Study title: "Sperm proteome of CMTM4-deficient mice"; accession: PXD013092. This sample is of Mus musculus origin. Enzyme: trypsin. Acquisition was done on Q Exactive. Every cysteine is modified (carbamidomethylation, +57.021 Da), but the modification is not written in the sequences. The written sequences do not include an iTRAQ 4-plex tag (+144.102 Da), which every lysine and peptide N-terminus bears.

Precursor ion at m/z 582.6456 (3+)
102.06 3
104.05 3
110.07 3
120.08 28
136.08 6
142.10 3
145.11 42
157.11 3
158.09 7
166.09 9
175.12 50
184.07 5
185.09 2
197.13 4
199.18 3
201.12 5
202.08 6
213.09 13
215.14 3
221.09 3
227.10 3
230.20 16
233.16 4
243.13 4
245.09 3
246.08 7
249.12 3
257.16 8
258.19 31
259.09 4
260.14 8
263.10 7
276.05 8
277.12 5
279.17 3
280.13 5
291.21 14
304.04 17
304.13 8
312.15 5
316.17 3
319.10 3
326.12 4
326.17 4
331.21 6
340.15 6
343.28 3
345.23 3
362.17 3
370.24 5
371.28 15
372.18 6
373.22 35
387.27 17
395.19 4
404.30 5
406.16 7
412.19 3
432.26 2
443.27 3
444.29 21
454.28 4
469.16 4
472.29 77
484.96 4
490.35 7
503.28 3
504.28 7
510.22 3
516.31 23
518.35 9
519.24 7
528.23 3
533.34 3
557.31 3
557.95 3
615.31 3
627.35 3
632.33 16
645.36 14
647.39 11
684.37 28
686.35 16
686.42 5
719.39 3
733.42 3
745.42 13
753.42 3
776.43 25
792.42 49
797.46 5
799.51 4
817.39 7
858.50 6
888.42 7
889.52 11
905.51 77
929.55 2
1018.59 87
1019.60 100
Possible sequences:
1. SVPEEMALLQSLER: 99%
Mods: only the fixed ones
Chemical formula: C72[13C]3H128N19[15N]O25S
Theoretical neutral mass: 1744.9151 Da
Precursor mass error: -0.1 ppm
Share of listed intensity explained: 20%
Bond coverage: 9 of 13
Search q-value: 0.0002
Protein match: Leucine-rich repeat-containing protein 40 (Lrrc40, Q9CRC8)
Stretches of unproven order: S1-V2, P3-E4, S11-E13
Identified fragments: immonium E 102.06, immonium M 104.05, intact tag 145.11, y1-H2O+ 157.11, y1-NH3+ 158.09, y1+ 175.12, b2+ 331.21, y6++ 373.22, y4+ 504.28, b4+ 557.31, y5-NH3+ 615.31, y5+ 632.33, b5+ 686.35, y6+ 745.42, b6+ 817.39, y7+ 858.50, b7+ 888.42, y8+ 929.55